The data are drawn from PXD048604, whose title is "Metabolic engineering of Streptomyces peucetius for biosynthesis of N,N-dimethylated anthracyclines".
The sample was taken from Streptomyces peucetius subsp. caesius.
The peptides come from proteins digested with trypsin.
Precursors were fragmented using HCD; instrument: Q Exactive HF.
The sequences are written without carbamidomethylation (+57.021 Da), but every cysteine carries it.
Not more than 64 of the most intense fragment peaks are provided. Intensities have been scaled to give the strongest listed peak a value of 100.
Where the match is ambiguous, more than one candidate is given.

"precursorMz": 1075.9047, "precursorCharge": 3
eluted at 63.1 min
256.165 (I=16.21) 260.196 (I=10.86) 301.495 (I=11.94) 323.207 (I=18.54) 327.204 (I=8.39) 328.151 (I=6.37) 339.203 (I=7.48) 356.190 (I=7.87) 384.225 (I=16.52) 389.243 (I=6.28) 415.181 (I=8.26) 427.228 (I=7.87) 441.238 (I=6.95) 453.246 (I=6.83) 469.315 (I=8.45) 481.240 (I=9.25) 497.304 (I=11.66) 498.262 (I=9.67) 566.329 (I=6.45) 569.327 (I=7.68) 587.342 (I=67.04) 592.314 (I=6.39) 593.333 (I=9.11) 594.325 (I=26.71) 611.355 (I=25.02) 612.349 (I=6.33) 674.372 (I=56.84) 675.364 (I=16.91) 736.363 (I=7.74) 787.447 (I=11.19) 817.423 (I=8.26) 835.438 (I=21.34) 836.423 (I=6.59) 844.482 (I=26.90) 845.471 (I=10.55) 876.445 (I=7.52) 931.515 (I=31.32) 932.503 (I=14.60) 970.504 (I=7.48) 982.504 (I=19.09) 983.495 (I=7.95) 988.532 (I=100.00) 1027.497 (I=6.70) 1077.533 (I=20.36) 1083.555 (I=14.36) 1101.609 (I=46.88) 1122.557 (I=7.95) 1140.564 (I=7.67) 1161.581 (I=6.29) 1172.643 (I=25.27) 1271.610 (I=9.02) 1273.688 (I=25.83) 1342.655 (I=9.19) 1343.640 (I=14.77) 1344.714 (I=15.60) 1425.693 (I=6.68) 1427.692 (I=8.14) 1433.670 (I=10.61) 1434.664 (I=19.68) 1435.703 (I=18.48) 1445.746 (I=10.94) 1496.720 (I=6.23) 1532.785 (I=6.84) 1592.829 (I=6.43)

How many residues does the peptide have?
The peptide has 34 residues.

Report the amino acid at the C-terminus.
Lysine (K).

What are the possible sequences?
LAAAGLNPPKGPDGSVFTGMATAIGSGISPTELK [almost certain]

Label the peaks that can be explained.
y2 +LK	260.20
y3 +E	389.24
y5 +PT	587.34
y6 +S	674.37
y7 +I	787.45
y8 +G	844.48
y9 +S	931.52
y10 +G	988.53
y11 +I	1101.61
y12 +A	1172.64
y13 +T	1273.69
y14 +A	1344.71
y16 +GM	1532.79
y17^2 +T	817.42
b3 +LAA	256.17
b4 +A	327.20
b5 +G	384.23
b6 +L	497.30
b7 +N	611.36
b16	1445.75
b17 +F	1592.83
y5-H2O	569.33
y10-H2O	970.50
b7-H2O	593.33
b7-NH3	594.33
a6	469.32
int(PPK)	323.21
int(PTE)	328.15
int(AGLN)	356.19
int(SPTE)	415.18